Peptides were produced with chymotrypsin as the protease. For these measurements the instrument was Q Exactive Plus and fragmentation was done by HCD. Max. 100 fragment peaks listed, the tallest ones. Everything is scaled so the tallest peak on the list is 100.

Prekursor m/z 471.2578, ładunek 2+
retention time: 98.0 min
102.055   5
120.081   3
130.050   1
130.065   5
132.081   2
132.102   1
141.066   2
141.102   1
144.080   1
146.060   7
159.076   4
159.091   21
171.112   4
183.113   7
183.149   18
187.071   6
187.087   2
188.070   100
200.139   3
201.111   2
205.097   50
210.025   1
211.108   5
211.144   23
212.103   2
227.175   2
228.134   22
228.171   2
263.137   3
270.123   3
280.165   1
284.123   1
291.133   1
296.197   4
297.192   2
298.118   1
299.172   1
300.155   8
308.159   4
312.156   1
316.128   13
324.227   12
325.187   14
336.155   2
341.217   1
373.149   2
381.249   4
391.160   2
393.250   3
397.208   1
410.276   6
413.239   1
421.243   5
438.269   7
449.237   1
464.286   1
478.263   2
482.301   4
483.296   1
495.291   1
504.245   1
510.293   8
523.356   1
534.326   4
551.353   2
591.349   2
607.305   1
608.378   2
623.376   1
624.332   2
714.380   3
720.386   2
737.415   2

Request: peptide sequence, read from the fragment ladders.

For the precursor at m/z 471.2578 in charge state 2+, the neutral mass is 940.501 Da.

For the y series, read from the C-terminus and start from water plus a proton (19.018):
y1 205.097: +186.079 = W
y? 391.160: +186.063 = possibly W, or A + D, or E + G
y? 504.245: +113.085 = L/I
y? 714.380: +210.135 = possibly L/I + P
Intact peptide (MH+) less the final y ion: 227.13 = possibly A + R, or L/I + N, or Q + V

b series read N-terminus first; origin at a proton (1.007):
b2 228.134: +227.127 = possibly A + R, or L/I + N, or Q + V
b3 325.187: +97.053 = P
b4 438.269: +113.082 = L/I
b5 551.353: +113.084 = L/I
b6 608.378: +57.025 = G
b7 737.415: +129.037 = E
The whole peptide (MH+ - H2O) lies 186.08 above the last b ion, matching W

Together the steps give [227.127 Da]PLLGEW, with each open stretch written as its mass. Mass does not tell L from I, so L stands for either.

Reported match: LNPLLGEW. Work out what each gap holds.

Gap 227.127 -> LN (227.127)
Peptide mass: 940.502 Da (calculated).

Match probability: 0.99
Ions assigned: 102.055 [imm. E], 159.091 [imm. W], 187.087 [y1-H2O], 200.139 [a2], 205.097 [y1], 211.108 [b2-NH3], 228.134 [b2], 297.192 [a3], 300.155 [internal LGE], 308.159 [b3-NH3], 316.128 [y2-H2O], 324.227 [internal PLL], 325.187 [b3], 373.149 [y3-H2O], 381.249 [internal PLLG], 391.160 [y3], 410.276 [a4], 413.239 [internal LLGE], 421.243 [b4-NH3], 438.269 [b4], 504.245 [y4], 510.293 [internal PLLGE], 523.356 [a5], 534.326 [b5-NH3], 551.353 [b5], 591.349 [b6-NH3], 608.378 [b6], 714.380 [y6], 720.386 [b7-NH3], 737.415 [b7]